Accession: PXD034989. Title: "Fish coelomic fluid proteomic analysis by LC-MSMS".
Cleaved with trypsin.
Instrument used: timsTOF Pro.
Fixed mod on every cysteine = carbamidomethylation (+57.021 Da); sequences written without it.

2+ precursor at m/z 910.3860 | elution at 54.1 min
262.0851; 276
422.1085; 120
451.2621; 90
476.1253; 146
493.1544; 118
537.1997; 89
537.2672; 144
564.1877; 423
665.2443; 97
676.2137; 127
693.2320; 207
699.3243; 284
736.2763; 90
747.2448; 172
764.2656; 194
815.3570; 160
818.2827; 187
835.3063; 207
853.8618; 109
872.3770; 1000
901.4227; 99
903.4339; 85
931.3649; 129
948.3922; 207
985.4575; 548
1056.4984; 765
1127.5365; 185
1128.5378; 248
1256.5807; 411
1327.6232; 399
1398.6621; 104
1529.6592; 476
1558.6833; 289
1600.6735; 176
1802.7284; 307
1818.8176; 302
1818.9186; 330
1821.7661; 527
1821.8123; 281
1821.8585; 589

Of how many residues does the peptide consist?
A total of 16 residues.

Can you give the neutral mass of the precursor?
Taking the proton mass 1.00728 off the m/z and then multiplying by 2 gives 1818.757 Da.

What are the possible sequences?
  NM(+15.99)CAAEAALGDYNFEK (confidence 99%)

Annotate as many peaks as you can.
872.3770: y7, 1056.4984: y9, 985.4575: y8, 564.1877: b5, 1256.5807: y11, 1327.6232: y12, 1558.6833: y14, 262.0851: b2, 1128.5378: y10 13C, 835.3063: b8, 948.3922: b9, 693.2320: b6, 764.2656: b7, 818.2827: b8-NH3, 1127.5365: y10, 747.2448: b7-NH3, 815.3570: y6, 476.1253: b4-NH3, 537.2672: y4, 931.3649: b9-NH3, 676.2137: b6-NH3, 493.1544: b4, 1398.6621: y13, 736.2763: a7